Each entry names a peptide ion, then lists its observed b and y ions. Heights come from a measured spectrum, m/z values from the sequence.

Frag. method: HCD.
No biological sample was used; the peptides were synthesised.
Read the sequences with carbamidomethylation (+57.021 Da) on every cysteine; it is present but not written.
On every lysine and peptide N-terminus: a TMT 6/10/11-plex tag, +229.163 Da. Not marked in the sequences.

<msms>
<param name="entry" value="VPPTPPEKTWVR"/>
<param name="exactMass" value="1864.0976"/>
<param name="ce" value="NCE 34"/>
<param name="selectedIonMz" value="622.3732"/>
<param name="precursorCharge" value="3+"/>
<mzs>175.119 274.187 329.239 426.291 459.790 460.267 524.311 561.314 572.837 621.364 624.392 671.888 720.414 768.940 796.466 918.572 947.540 1047.615 1144.668 1241.720 1342.768 1439.821 1536.874</mzs>
<intensities>32 6 100 4 8 4 2 4 13 87 14 15 34 89 2 5 1 2 21 36 8 13 2</intensities>
<assignment>"y1+" "y2+" "b1+" "b2+" "y5++" "y3+" "y6++" "y4+" "y7++" "y8++" "b4+" "y9++" "y10++" "y11++" "b10++" "y5+" "b7+" "y6+" "y7+" "y8+" "y9+" "y10+" "y11+"</assignment>
</msms>

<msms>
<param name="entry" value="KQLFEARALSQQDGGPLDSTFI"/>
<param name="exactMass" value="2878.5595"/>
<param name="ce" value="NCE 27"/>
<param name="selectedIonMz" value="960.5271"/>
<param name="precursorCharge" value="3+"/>
<mzs>132.102 279.170 380.218 414.789 467.250 488.323 552.845 582.277 666.414 701.932 758.474 792.414 801.990 849.435 866.020 906.457 930.049 987.562 1016.073 1044.584 1104.682 1149.652 1207.166 1250.682 1301.205 1374.740</mzs>
<intensities>3 100 11 6 6 3 14 6 11 8 39 19 17 6 33 14 33 94 25 61 3 56 56 33 50 6</intensities>
<assignment>"y1+" "y2+" "y3+" "b3++" "y4+" "b4++" "b5++" "y5+" "b7++" "b8++" "b9++" "y7+" "b10++" "y8+" "b11++" "y9+" "b12++" "b13++" "b14++" "b15++" "b5+" "b17++" "b18++" "b19++" "b20++" "b21++"</assignment>
</msms>

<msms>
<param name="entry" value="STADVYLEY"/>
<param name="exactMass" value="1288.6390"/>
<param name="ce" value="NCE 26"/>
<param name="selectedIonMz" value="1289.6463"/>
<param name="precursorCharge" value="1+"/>
<mzs>317.202 418.250 489.287 604.314 703.382 866.446 979.530 1108.572</mzs>
<intensities>5 8 12 97 85 98 84 100</intensities>
<assignment>"b1+" "b2+" "b3+" "b4+" "b5+" "b6+" "b7+" "b8+"</assignment>
</msms>

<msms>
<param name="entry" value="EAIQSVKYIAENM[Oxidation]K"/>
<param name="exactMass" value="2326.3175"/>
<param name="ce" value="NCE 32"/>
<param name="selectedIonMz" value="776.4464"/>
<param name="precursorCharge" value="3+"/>
<mzs>359.213 376.276 430.250 543.334 607.879 637.354 671.393 689.411 745.953 758.425 781.471 837.434 845.993 857.493 903.014 985.063</mzs>
<intensities>43 29 43 29 86 14 29 100 100 29 57 29 57 14 29 14</intensities>
<assignment>"b1+" "y1+" "b2+" "b3+" "b7++" "y3+" "b4+" "b8++" "b9++" "b5+" "b10++" "y5+" "b11++" "b6+" "b12++" "y13++"</assignment>
</msms>

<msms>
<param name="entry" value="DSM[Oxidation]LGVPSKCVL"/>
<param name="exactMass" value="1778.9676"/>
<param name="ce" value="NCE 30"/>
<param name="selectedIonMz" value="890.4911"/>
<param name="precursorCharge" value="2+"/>
<mzs>231.170 345.197 432.229 466.775 579.265 601.362 692.349 695.394 748.459 749.370 775.410 824.944 835.491 848.439 932.544 1031.612 1088.634 1201.718 1348.753 1435.785</mzs>
<intensities>2 35 14 2 11 1 9 10 7 13 20 20 5 40 100 6 16 7 1 3</intensities>
<assignment>"y2+" "b1+" "b2+" "y6++" "b3+" "y9++" "b4+" "b9++" "y4+" "b5+" "b10++" "b11++" "y5+" "b6+" "y6+" "y7+" "y8+" "y9+" "y10+" "y11+"</assignment>
</msms>